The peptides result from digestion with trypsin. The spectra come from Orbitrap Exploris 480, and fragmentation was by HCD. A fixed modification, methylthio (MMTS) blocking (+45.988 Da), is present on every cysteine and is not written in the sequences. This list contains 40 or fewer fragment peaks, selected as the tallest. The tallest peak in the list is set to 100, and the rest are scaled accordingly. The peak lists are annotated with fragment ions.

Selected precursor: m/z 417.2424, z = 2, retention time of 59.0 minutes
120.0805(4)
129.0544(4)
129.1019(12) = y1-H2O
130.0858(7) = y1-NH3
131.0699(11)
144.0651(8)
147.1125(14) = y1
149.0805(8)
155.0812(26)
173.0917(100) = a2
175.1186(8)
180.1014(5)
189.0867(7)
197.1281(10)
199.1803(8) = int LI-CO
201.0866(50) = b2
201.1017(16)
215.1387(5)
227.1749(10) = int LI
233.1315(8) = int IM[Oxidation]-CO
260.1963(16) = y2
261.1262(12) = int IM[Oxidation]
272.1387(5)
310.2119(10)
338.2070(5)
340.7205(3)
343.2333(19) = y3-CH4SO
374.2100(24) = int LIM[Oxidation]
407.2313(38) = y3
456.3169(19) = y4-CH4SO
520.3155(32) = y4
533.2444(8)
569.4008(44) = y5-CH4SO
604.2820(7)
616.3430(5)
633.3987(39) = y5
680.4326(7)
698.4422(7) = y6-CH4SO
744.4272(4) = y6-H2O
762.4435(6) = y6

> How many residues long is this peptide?
Peptide length = 7 residues.

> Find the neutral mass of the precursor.
First m/z − 1.00728, then × 2: 832.470 Da.

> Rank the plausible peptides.
AELIM[Oxidation]LK 98%

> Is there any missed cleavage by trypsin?
No missed cleavages.

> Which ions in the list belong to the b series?
b2.